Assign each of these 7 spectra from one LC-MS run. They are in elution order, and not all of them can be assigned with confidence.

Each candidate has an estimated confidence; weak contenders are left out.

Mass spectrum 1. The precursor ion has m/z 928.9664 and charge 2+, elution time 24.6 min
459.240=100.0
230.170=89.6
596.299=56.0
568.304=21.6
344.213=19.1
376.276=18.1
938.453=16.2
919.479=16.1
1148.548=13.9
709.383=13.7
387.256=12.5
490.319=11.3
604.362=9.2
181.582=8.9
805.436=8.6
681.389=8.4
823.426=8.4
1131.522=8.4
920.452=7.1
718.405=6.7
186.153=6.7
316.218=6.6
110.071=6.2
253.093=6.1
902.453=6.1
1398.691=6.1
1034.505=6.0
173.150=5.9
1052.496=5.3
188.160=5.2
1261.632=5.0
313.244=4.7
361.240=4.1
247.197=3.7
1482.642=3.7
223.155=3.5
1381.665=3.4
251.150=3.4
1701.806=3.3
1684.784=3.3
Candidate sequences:
* (tmt)-NDHINDNSNNNK(tmt), probability 99%
PTMs: a TMT 6/10/11-plex tag on the N-terminus and a TMT 6/10/11-plex tag on K12
Theoretical neutral mass: 1855.9178 Da
Backbone bonds with an ion: 11 of 11
Stretches of unproven order: none
Identified fragments:
376.28 → y1
490.32 → y2
604.36 → y3
718.41 → y4
805.44 → y5
919.48 → y6
1034.51 → y7
1148.55 → y8
1261.63 → y9
1398.69 → y10
344.21 → b1
459.24 → b2
596.30 → b3
709.38 → b4
823.43 → b5
938.45 → b6
1052.50 → b7
902.45 → y6-NH3
1131.52 → y8-NH3
1381.67 → y10-NH3
316.22 → a1
568.30 → a3
681.39 → a4
920.45 → prec-NH3^2
223.16 → HI-CO internal
251.15 → HI internal
253.09 → DH internal
110.07 → H immonium
230.17 → cleaved tag

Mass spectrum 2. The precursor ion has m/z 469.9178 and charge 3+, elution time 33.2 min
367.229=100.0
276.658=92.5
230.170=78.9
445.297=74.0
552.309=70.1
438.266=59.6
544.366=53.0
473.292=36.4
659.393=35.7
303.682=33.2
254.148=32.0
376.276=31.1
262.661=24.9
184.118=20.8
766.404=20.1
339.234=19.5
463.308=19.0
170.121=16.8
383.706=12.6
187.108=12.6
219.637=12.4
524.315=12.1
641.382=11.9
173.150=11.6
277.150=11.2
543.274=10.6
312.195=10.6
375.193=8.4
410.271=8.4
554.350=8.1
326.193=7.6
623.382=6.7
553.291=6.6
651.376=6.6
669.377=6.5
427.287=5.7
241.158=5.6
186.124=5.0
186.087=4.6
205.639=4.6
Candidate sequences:
* (tmt)-HANVDVS(ph)K(tmt), probability 99%
PTMs: a TMT 6/10/11-plex tag on the N-terminus, phosphorylation on S7 and a TMT 6/10/11-plex tag on K8
Theoretical neutral mass: 1406.7325 Da
Backbone bonds with an ion: 7 of 7
Stretches of unproven order: none
Identified fragments:
376.28 → y1
543.27 → y2
367.23 → b1
184.12 → b1^2
438.27 → b2
219.64 → b2^2
552.31 → b3
276.66 → b3^2
651.38 → b4
326.19 → b4^2
766.40 → b5
383.71 → b5^2
445.30 → y2-H3PO4
544.37 → y3-H3PO4
659.39 → y4-H3PO4
375.19 → b5-NH3^2
339.23 → a1
410.27 → a2
524.32 → a3
623.38 → a4
186.09 → AN internal
230.17 → cleaved tag

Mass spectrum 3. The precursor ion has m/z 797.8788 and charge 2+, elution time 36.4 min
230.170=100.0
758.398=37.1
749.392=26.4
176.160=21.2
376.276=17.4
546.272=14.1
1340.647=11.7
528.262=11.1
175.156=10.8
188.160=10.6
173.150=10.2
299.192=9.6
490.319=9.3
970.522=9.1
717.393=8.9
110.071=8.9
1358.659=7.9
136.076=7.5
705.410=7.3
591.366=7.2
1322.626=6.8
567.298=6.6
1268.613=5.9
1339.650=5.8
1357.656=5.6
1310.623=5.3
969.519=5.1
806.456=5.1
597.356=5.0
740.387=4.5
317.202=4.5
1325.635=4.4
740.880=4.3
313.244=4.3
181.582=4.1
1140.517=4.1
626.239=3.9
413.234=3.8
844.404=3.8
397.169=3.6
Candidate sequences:
* (tmt)-S(ph)NDYTNTNK(tmt), probability 75%
* (tmt)-SNDY(ph)TNTNK(tmt), probability 20%
Localization is not certain.
Identified fragments (best match):
376.28 → y1
490.32 → y2
591.37 → y3
705.41 → y4
806.46 → y5
969.52 → y6
397.17 → b1
626.24 → b3
413.23 → b2-H3PO4
528.26 → b3-H3PO4
136.08 → Y immonium
230.17 → cleaved tag

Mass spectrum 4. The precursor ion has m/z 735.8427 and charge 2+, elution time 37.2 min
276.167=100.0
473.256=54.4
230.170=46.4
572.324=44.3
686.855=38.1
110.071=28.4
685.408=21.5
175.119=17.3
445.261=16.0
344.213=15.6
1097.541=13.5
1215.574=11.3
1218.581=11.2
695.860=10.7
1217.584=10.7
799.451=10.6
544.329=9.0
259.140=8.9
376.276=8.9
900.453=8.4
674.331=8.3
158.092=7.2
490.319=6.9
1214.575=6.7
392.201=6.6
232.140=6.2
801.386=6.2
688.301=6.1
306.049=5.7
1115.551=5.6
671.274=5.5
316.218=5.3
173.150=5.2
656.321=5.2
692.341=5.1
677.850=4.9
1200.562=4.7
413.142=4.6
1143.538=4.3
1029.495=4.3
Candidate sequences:
* (tmt)-NEVINS(ph)NDTR, probability 99%
PTMs: a TMT 6/10/11-plex tag on the N-terminus and phosphorylation on S6
Theoretical neutral mass: 1469.6714 Da
Backbone bonds with an ion: 7 of 9
Stretches of unproven order: S6-D8
Identified fragments:
175.12 → y1
276.17 → y2
344.21 → b1
473.26 → b2
572.32 → b3
685.41 → b4
799.45 → b5
158.09 → y1-NH3
259.14 → y2-NH3
688.30 → y6-H3PO4
801.39 → y7-H3PO4
900.45 → y8-H3PO4
1029.50 → y9-H3PO4
1097.54 → b8-H3PO4
316.22 → a1
445.26 → a2
544.33 → a3
686.86 → prec-H3PO4^2
230.17 → cleaved tag

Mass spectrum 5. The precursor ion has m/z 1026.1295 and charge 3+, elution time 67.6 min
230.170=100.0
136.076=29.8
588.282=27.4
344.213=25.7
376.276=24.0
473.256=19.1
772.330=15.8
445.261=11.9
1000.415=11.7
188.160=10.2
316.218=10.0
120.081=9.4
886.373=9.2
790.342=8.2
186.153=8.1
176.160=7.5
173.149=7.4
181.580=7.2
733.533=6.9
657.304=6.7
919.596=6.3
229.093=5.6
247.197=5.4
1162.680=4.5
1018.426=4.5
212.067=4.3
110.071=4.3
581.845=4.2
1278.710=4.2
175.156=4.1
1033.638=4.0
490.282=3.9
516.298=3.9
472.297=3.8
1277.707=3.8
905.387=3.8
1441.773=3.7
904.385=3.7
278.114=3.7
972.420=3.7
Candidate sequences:
* (tmt)-NEDSDNNY(ph)NNFYDENGEK(tmt)K(tmt), probability 55%
* (tmt)-NEDSDNNYNNFY(ph)DENGEK(tmt)K(tmt), probability 35%
* (tmt)-NEDS(ph)DNNYNNFYDENGEK(tmt)K(tmt), probability 5%
Localization is not certain.
Identified fragments (best match):
376.28 → y1
733.53 → y2
919.60 → y4
1033.64 → y5
1162.68 → y6
581.85 → y6^2
1277.71 → y7
344.21 → b1
473.26 → b2
588.28 → b3
790.34 → b5
904.39 → b6
1018.43 → b7
657.30 → b4-H2O
772.33 → b5-H2O
886.37 → b6-H2O
1000.42 → b7-H2O
316.22 → a1
445.26 → a2
229.09 → NN internal
120.08 → F immonium
136.08 → Y immonium
230.17 → cleaved tag
905.39 → b6 M+1
1278.71 → y7 M+1

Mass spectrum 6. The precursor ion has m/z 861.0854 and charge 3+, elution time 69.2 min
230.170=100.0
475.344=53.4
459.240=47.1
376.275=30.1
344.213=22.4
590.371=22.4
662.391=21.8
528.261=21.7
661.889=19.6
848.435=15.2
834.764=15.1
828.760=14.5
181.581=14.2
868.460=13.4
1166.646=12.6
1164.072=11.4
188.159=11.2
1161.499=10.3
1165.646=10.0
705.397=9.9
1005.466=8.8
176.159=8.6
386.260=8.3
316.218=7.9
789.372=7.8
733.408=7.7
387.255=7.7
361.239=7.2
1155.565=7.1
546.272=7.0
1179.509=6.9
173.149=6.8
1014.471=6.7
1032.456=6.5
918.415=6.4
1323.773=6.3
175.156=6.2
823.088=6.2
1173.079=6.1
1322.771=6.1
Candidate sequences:
* (tmt)-NDS(ph)FNENEPK(tmt)YDDVK(tmt), probability 99%
PTMs: a TMT 6/10/11-plex tag on the N-terminus, phosphorylation on S3, a TMT 6/10/11-plex tag on K10 and a TMT 6/10/11-plex tag on K15
Theoretical neutral mass: 2580.2354 Da
Backbone bonds with an ion: 8 of 14
Stretches of unproven order: S3-E8, P9-K10
Identified fragments:
376.28 → y1
475.34 → y2
590.37 → y3
705.40 → y4
868.46 → y5
1322.77 → y7
661.89 → y7^2
344.21 → b1
459.24 → b2
528.26 → b3-H3PO4
789.37 → b5-H3PO4
918.42 → b6-H3PO4
1032.46 → b7-H3PO4
1161.50 → b8-H3PO4
316.22 → a1
733.41 → PK(tmt)YD internal
848.44 → PK(tmt)YDD internal
230.17 → cleaved tag
662.39 → y7^2 M+1
1323.77 → y7 M+1

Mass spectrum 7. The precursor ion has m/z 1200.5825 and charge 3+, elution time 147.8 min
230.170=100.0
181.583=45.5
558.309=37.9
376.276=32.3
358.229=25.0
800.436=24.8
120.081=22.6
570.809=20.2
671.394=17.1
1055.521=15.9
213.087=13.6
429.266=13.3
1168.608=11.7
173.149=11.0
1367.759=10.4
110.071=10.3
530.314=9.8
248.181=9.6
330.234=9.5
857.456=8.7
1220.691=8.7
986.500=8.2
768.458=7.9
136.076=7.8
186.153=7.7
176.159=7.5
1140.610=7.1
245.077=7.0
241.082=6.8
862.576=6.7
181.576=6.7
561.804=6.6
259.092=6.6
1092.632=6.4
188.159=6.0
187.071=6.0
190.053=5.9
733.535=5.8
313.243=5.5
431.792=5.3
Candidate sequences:
* (tmt)-QAELEGES(ph)LFEEDEGFIFGADDEK(tmt)K(tmt), probability 99%
PTMs: a TMT 6/10/11-plex tag on the N-terminus, phosphorylation on S8, a TMT 6/10/11-plex tag on K24 and a TMT 6/10/11-plex tag on K25
Theoretical neutral mass: 3598.7213 Da
Backbone bonds with an ion: 13 of 24
Stretches of unproven order: S8-I17, G19-A20
Identified fragments:
376.28 → y1
733.54 → y2
862.58 → y3
431.79 → y3^2
1092.63 → y5
1220.69 → y7
1367.76 → y8
358.23 → b1
429.27 → b2
558.31 → b3
671.39 → b4
800.44 → b5
857.46 → b6
986.50 → b7
1055.52 → b8-H3PO4
1168.61 → b9-H3PO4
330.23 → a1
530.31 → a3
187.07 → EG internal
241.08 → EE-H2O internal
245.08 → ED internal
259.09 → EE internal
120.08 → F immonium
230.17 → cleaved tag

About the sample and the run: The analysed material came from Plasmodium falciparum 3D7. The sample: strain: 3D7 DiCre PP7-HA:loxP; material: schizonts (saponin-lysed parasite pellet); medium: RPMI 1640 with Albumax II in human erythrocytes; extract: SMOAC phosphopeptide enrichment, basic reversed-phase fractionation; tmt channels: vehicle (DMSO) vs rapamycin-induced PP7 disruption, 5 each; fraction: fraction 4. Proteolysis was carried out with trypsin. Run on Orbitrap Eclipse, fragmented with HCD.